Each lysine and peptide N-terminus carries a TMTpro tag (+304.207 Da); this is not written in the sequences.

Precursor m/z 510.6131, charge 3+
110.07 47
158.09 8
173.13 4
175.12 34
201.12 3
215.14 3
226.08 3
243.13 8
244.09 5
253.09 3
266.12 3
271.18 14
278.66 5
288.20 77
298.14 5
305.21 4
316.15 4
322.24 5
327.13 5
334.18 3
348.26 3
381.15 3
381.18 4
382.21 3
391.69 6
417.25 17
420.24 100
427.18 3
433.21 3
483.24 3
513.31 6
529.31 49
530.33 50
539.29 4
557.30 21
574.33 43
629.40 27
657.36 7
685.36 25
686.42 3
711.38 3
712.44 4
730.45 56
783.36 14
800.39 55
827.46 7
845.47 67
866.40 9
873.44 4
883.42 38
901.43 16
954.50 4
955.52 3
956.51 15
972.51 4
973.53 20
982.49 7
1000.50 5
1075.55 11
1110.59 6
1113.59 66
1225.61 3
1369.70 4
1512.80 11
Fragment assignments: 175.12 = y1 | 288.20 = y2 | 417.25 = y3 | 530.33 = y4 | 629.40 = y5 | 730.45 = y6 | 845.47 = y7 | 973.53 = y8 | 1110.59 = y9 | 420.24 = b1 | 557.30 = b2 | 685.36 = b3 | 800.39 = b4 | 901.43 = b5 | 1000.50 = b6 | 1113.59 = b7 | 158.09 = y1-NH3 | 271.18 = y2-NH3 | 513.31 = y4-NH3 | 712.44 = y6-H2O | 827.46 = y7-H2O | 955.52 = y8-H2O | 956.51 = y8-NH3 | 539.29 = b2-H2O | 334.18 = b3-H2O(2+) | 783.36 = b4-NH3 | 391.69 = b4-H2O(2+) | 883.42 = b5-H2O | 982.49 = b6-H2O | 1225.61 = b8-NH3 | 529.31 = a2 | 657.36 = a3 | 873.44 = a5 | 972.51 = a6 | 173.13 = internal TV-CO | 201.12 = internal TV | 215.14 = internal LE-CO | 243.13 = internal LE | 244.09 = internal QD | 266.12 = internal HQ | 298.14 = internal DTV-H2O | 316.15 = internal DTV | 381.15 = internal HQD | 110.07 = H immonium | 305.21 = whole tag
Sequences that fit:
  DHQDTVLEIR 99%
Calculated monoisotopic mass: 1528.8170 Da | Precursor error: +0.3 ppm | Matched intensity: 88% | Bond coverage: 9 of 9 | Neutral mass: 1528.817 Da | Order not shown by the fragments: none

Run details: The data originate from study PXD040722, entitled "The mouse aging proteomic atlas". organism=Mus musculus. Experimental condition: strain: C57BL/6J; genotype: wild type; mixed in run: ages 6, 15, 24 and 30 months. Digestion: trypsin. These spectra were measured on Orbitrap Fusion Lumos.